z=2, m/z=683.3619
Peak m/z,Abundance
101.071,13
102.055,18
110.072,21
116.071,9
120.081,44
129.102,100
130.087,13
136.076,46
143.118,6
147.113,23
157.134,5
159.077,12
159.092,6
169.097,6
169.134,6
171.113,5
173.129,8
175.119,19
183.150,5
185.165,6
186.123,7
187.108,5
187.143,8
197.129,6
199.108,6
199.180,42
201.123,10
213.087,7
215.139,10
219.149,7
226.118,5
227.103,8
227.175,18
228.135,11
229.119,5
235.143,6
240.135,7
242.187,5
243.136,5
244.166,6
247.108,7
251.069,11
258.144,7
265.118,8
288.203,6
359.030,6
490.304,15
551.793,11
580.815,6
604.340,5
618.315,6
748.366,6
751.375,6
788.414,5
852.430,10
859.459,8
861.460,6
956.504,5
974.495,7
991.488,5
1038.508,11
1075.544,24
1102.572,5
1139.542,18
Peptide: ILTGETM[Oxidation]NPFVK (0.90)
Mods: oxidation on M7
Theoretical neutral mass: 1364.7010 Da
Precursor mass error: +6.0 ppm
Explained intensity: 45%
Bond coverage: 6 of 11
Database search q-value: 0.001
Order taken from the database: T3-E5, P9-V11
Marked peaks: 102.06 [Imm-E]; 120.08 [Imm-F]; 129.10 [y1-H2O]; 130.09 [y1-NH3]; 147.11 [y1]; 199.18 [a2]; 227.18 [b2]; 490.30 [y4]; 604.34 [y5]; 751.38 [y6]; 852.43 [y7]; 974.50 [y9-CH4SO]; 1075.54 [y10-CH4SO]; 1139.54 [y10]

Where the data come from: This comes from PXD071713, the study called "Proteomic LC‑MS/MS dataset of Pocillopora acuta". The specimen is from Pocillopora acuta. Recorded for this sample: material: whole larvae (pool of 10); time: planula larva. The proteins had been digested by trypsin. Fragmentation by HCD; spectra measured on Q Exactive HF.